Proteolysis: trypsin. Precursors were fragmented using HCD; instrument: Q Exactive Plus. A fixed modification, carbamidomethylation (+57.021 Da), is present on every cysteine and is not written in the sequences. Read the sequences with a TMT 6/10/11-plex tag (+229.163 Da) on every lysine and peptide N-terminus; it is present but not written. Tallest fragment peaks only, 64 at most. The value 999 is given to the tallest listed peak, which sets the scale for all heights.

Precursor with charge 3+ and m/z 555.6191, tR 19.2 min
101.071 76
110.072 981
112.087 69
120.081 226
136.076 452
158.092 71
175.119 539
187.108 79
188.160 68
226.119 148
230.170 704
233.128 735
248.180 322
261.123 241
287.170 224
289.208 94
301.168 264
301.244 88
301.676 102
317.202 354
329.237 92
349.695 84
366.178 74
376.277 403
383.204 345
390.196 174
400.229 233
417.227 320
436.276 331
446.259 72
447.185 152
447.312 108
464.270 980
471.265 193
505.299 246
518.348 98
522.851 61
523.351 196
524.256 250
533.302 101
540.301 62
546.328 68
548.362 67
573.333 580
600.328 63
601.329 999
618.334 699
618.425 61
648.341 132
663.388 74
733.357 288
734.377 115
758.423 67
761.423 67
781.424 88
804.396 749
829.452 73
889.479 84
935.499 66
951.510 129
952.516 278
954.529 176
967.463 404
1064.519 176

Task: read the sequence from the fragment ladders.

Neutral precursor mass: 1663.835 Da, from m/z 555.6191 at charge 3+.

In the y series, reading runs from the C-terminus and begins at water plus a proton (19.018):
y1 175.119: +156.101 = R
y3 400.229: +225.110 = maybe P + Q; order not shown
y4 471.265: +71.036 = A
y5 618.334: +147.069 = F
y6 733.357: +115.023 = D
y7 804.396: +71.039 = A
y8 967.463: +163.067 = Y
y9 1064.519: +97.056 = P
From the final y ion to the whole peptide (MH+): 600.32 = a gap, not read here

b fragments, read from the N-terminus, starting with one proton (1.007):
b1 317.202: +316.195 = S with the terminal +229.16
b2 464.270: +147.068 = F
b3 601.329: +137.059 = H

So far the sequence reads SFHPYADFA<225.110>R, with masses in place of the unread parts.

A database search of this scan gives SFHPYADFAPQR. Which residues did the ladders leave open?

Gap 225.110 -> PQ (225.111)
Peptide mass: 1663.831 Da (calculated).

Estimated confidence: confident, 99%
Peak labels: 101.071 imm. Q; 110.072 imm. H; 112.087 imm. R-NH3; 120.081 imm. F; 136.076 imm. Y; 158.092 y1-NH3; 175.119 y1; 226.119 int. PQ; 230.170 cleaved tag; 233.128 int. PY-CO; 261.123 int. PY; 289.208 a1; 301.168 b3 2+; 317.202 b1; 349.695 b4 2+; 383.204 y3-NH3; 400.229 y3; 436.276 a2; 446.259 b2-H2O; 447.185 int. PYAD; 464.270 b2; 471.265 y4; 524.256 b7 2+; 573.333 a3; 601.329 b3; 618.334 y5; 733.357 y6; 804.396 y7; 967.463 y8; 1064.519 y9